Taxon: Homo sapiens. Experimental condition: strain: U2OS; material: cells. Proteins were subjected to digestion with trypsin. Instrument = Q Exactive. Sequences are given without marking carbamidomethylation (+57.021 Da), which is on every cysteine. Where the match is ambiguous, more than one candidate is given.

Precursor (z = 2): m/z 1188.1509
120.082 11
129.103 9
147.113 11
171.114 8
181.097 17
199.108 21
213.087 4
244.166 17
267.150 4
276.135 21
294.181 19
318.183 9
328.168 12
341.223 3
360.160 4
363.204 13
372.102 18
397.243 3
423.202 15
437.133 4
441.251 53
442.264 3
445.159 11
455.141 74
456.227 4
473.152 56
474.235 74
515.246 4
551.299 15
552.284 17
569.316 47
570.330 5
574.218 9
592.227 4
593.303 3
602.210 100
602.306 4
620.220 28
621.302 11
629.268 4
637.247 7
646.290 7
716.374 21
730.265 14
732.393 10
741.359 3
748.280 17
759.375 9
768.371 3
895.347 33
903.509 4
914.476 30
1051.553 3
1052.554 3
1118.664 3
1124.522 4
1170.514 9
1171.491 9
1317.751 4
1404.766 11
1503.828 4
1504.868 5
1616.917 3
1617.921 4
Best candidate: IMDATNILVSPLVYLYPDIPK
Conf.: 90%
Chemical formula: C112H179N23O31S
Calculated mass: 2374.2858 Da
Precursor error: +0.6 ppm
Share of listed intensity explained: 10%
Cleavages seen: 9 of 20
Measured neutral mass: 2374.287 Da
Residues whose order the peaks leave open: I1-D3, A4-N6, P11-L15, Y16-I19
Peak assignments:
120.082 11 unknown
129.103 9 y(1)-H2O
147.113 11 y(1)
171.114 8 unknown
181.097 17 unknown
199.108 21 unknown
213.087 4 unknown
244.166 17 y(2)
267.150 4 unknown
276.135 21 unknown
294.181 19 unknown
318.183 9 unknown
328.168 12 unknown
341.223 3 unknown
360.160 4 b(3)
363.204 13 unknown
372.102 18 unknown
397.243 3 unknown
423.202 15 unknown
437.133 4 unknown
441.251 53 unknown
442.264 3 unknown
445.159 11 unknown
455.141 74 unknown
456.227 4 unknown
473.152 56 unknown
474.235 74 unknown
515.246 4 unknown
551.299 15 unknown
552.284 17 unknown
569.316 47 unknown
570.330 5 unknown
574.218 9 unknown
592.227 4 unknown
593.303 3 unknown
602.210 100 unknown
602.306 4 unknown
620.220 28 unknown
621.302 11 unknown
629.268 4 b(6)-NH3
637.247 7 unknown
646.290 7 b(6)
716.374 21 unknown
730.265 14 unknown
732.393 10 y(6)
741.359 3 b(7)-H2O
748.280 17 unknown
759.375 9 b(7)
768.371 3 unknown
895.347 33 unknown
903.509 4 unknown
914.476 30 unknown
1051.553 3 unknown
1052.554 3 unknown
1118.664 3 unknown
1124.522 4 unknown
1170.514 9 unknown
1171.491 9 unknown
1317.751 4 y(11)
1404.766 11 y(12)
1503.828 4 y(13)
1504.868 5 unknown
1616.917 3 y(14)
1617.921 4 y(14) M+1